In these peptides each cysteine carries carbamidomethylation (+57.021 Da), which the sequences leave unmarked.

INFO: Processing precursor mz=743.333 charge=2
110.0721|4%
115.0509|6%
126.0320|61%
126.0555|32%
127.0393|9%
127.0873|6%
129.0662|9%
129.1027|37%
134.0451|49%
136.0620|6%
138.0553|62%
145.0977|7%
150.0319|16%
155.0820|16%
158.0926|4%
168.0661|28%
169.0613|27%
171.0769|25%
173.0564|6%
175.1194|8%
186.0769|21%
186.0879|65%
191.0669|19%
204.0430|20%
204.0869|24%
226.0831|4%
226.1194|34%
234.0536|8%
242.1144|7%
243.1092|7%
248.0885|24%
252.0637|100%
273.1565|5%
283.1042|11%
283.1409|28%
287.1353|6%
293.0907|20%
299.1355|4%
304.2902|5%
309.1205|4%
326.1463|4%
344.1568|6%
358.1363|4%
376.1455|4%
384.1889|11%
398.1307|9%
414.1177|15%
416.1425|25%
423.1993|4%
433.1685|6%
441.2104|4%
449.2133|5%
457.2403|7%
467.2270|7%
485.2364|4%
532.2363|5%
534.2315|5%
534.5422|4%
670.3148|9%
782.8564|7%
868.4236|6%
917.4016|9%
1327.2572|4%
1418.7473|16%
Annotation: 134.05 = y1, 191.07 = y2, 248.09 = y3, 376.15 = y4, 433.17 = y5, 532.24 = y6, 917.40 = y11, 186.09 = b2, 287.14 = b3, 344.16 = b4, 441.21 = b5, 173.06 = y2-H2O, 358.14 = y4-H2O, 416.14 = y5-NH3, 169.06 = b2-NH3, 326.15 = b4-H2O, 423.20 = b5-H2O, 158.09 = a2, 242.11 = internal GPS, 243.11 = internal GQG, 283.14 = internal GPQ, 299.14 = internal GPSG, 384.19 = internal QTGP, 467.23 = internal PQGPS, 485.24 = internal PSGSVG
Proposed peptide: GQTGPQGPSGSVGQGGD - almost certain
Modified residues: none
Theoretical neutral mass: 1484.6492 Da
Share of listed intensity explained: 33%
Source protein: Fibrillar collagen NC1 domain-containing protein (A0A913YVW9)
Position in protein: 89-105
Observed mass: 1484.651 Da
Order not fixed by the main ion series: G1-Q2, G7-S11

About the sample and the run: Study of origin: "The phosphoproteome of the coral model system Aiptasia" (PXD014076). Sample source (organism): Exaiptasia diaphana. Sample details: material: whole anemones; extract: TiO2 phosphopeptide enrichment after high pH fractionation. Peptides were produced with trypsin as the protease. Where isotope peaks gave a fragment's charge, it was converted to its singly charged m/z.